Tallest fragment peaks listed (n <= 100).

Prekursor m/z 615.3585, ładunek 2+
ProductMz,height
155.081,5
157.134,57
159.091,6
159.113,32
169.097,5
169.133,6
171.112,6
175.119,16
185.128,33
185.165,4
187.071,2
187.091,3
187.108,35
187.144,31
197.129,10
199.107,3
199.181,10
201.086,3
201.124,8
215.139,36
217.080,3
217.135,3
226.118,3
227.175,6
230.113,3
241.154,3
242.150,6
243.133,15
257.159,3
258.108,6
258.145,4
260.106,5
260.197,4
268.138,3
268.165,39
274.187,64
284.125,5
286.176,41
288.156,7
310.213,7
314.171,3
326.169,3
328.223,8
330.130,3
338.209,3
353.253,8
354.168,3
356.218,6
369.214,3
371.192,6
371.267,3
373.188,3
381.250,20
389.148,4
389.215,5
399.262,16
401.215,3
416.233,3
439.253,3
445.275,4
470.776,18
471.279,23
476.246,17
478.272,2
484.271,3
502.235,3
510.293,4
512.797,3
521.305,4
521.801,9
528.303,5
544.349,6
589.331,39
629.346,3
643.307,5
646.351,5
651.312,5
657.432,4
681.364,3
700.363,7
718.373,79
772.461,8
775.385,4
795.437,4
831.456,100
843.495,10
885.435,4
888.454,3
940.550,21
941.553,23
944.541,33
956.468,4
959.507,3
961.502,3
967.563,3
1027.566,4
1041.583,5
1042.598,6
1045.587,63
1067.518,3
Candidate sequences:
  AITLLELSDVR (99%)
PTMs: none; Theoretical neutral mass: 1228.7027 Da; Error: -0.2 ppm; Explained intensity: 65%; Bonds covered: 9 of 10; Protein match: TolC family protein (aq_467, O66768); Residues: 217-227; Organism: Aquifex aeolicus; Order not fixed by the main ion series: A1-I2
Fragment annotation:
a2: 157.13
y1: 175.12
b2: 185.13
int. IT-CO: 187.14
int. IT-H2O: 197.13
int. LL-CO: 199.18
int. LS: 201.12
int. IT: 215.14
int. LL: 227.18
int. LE: 243.13
y2-NH3: 257.16
b3-H2O: 268.17
y2: 274.19
b3: 286.18
int. ITL-H2O: 310.21
int. ITL: 328.22
int. LLE-H2O: 338.21
int. LLE: 356.22
a4: 371.27
b4-H2O: 381.25
y3: 389.22
b4: 399.26
y7++: 416.23
y4: 476.25
y5: 589.33
y6-H2O: 700.36
y6: 718.37
y7: 831.46
y8: 944.54
y9: 1045.59

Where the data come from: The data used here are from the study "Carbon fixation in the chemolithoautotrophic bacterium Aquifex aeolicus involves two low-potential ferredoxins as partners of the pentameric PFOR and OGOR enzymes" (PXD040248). Sample from Aquifex aeolicus. Sample conditions: strain: VF5; material: cells; medium: SME mineral medium with thiosulfate under H2/CO2; time: late exponential phase; extract: total protein extract (5% SDS), S-Trap digestion. The protease used was trypsin. Spectra were recorded on Q Exactive using HCD fragmentation.